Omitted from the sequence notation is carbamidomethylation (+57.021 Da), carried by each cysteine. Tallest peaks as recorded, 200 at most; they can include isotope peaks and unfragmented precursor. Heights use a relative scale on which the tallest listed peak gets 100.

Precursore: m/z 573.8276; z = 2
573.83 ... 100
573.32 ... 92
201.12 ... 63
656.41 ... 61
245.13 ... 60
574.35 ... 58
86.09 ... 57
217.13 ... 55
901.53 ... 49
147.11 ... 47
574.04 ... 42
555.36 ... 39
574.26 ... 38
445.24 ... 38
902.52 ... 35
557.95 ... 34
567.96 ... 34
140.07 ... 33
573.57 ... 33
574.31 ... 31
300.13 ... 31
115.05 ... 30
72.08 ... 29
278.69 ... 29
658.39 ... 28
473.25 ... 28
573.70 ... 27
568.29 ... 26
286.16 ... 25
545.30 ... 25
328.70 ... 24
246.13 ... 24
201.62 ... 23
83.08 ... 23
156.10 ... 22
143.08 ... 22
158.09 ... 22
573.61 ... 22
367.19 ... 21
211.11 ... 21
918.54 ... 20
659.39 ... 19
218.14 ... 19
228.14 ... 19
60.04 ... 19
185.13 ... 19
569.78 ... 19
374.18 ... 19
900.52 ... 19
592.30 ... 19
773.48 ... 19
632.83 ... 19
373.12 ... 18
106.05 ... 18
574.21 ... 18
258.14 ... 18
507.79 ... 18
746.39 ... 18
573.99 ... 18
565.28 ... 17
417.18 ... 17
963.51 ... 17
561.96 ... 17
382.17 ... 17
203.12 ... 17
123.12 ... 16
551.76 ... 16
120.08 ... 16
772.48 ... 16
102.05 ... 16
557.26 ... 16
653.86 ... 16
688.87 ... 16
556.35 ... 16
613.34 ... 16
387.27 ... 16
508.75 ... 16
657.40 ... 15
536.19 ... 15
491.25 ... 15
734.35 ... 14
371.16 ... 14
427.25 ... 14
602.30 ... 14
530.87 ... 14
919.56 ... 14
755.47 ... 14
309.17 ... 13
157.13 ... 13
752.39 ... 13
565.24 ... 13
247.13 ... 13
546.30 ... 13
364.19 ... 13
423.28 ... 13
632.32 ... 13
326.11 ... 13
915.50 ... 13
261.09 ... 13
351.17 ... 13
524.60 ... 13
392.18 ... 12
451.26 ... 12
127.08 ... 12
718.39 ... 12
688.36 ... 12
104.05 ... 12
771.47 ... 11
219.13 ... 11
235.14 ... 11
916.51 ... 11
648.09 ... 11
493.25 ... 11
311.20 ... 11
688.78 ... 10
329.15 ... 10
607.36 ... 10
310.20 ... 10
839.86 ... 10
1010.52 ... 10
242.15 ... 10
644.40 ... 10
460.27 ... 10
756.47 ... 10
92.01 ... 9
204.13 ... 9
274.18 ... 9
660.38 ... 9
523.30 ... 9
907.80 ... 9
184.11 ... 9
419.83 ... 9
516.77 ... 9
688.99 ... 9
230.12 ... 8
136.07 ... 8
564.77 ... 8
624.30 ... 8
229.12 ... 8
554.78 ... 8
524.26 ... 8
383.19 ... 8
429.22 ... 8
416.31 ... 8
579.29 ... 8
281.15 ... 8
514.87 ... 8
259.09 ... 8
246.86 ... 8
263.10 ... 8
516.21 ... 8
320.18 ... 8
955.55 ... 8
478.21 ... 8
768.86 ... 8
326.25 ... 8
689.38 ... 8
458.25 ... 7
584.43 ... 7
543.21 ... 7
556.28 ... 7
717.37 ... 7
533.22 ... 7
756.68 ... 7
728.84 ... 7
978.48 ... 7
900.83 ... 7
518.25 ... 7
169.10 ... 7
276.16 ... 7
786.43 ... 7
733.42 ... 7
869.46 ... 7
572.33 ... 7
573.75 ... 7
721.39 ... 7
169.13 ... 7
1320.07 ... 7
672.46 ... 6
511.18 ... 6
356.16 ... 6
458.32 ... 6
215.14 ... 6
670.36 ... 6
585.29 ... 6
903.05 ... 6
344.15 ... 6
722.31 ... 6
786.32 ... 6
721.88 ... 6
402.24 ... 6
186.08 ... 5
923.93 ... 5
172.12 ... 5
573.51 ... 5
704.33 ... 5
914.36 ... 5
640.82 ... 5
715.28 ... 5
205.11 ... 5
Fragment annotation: y3 +VLR at 387.27 | y5 +PA at 555.36 | y6 +T at 656.41 | y6²⁺ at 328.70 | y7 +V at 755.47 | y8 +Y at 918.54 | b2 +EV at 229.12 | b3 +Y at 392.18 | b4 +V at 491.25 | b5 +T at 592.30 | y1-NH3 at 158.09 | y8-H2O at 900.52 | y8-NH3 at 901.53 | y8-NH3²⁺ at 451.26 | b2-H2O at 211.11 | b3-H2O at 374.18 | b4-H2O at 473.25 | a1 at 102.05 | a2 at 201.12 | a3 at 364.19 | precursor²⁺ at 573.83 | imm(L/I) at 86.09
Match: EVYVTPAVLR (confidence 0.95)
Modifications: none
Theoretical neutral mass: 1145.6445 Da
Precursor error: -3.3 ppm
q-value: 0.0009
Measured neutral mass: 1145.641 Da

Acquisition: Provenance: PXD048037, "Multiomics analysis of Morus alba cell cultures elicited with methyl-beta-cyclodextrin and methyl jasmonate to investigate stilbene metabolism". The sample was obtained from Morus alba. Conditions of this sample: material: suspension culture cells; extract: total protein, phenol extraction, tryptic digest. enzyme=trypsin. These are CID spectra acquired on 6550 iFunnel Q-TOF LC/MS.